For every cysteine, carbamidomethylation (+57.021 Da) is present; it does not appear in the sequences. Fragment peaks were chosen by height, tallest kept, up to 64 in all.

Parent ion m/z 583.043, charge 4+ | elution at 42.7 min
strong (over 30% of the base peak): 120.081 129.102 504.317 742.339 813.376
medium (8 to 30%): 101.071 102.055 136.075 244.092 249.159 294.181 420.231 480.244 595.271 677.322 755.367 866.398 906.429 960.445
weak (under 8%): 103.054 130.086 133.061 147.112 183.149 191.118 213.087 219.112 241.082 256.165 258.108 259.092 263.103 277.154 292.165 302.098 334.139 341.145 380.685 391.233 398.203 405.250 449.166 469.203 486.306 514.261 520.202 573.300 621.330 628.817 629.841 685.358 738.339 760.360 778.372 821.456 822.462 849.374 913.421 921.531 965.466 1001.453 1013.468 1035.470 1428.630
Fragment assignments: 101.07: imm. Q; 102.06: imm. E; 120.08: imm. F; 129.10: y1-18; 130.09: y1-17; 136.08: imm. Y; 147.11: y1; 191.12: int(FA-28); 213.09: int(PD); 219.11: int(FA); 244.09: int(EN); 249.16: a2; 263.10: int(FN[Deamidated]); 277.15: b2; 292.17: int(YK); 294.18: y2; 302.10: int(N[Deamidated]GE); 334.14: int(AFN[Deamidated]); 341.15: int(PEN); 391.23: int(YKV); 398.20: int(PDGK); 405.25: b3; 449.17: int(FN[Deamidated]GE); 469.20: int(PENQ); 480.24: y4; 486.31: b4-18; 504.32: b4; 595.27: y5; 621.33: b11(2+); 685.36: b12(2+); 742.34: y6; 813.38: y7; 913.42: y16(2+); 960.45: y8; 1428.63: y12
Suggested sequence: LYKVPDGKPENQFAFN[Deamidated]GEFK
Chance of being right: 0.99
Elemental formula: C109H157N25O32
Calculated mass: 2328.1426 Da
Share of listed intensity explained: 75%
Bonds covered: 12 of 19
Protein match: Inorganic pyrophosphatase 2, mitochondrial (PPA2, Q9H2U2)
Residues: 240-259
Protein's organism: Homo sapiens
Measured neutral mass: 2328.143 Da

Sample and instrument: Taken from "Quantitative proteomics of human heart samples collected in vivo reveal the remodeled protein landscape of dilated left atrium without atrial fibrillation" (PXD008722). Origin (species): Homo sapiens. Tissue homogenized, TCA precipitated, reduced/alkylated, Lys-C/trypsin in-solution digest, C18 SepPak desalting, high-pH reversed-phase prefractionation into 12 fractions; nano-LC C18 1 h gradient, Q Exactive HF, positive ESI, data-dependent Top12 HCD. Conditions of this sample: material: right atrium biopsy; clinical group: mitral valve regurgitation; fraction: 9. Protease used: trypsin. The fragmentation method was HCD.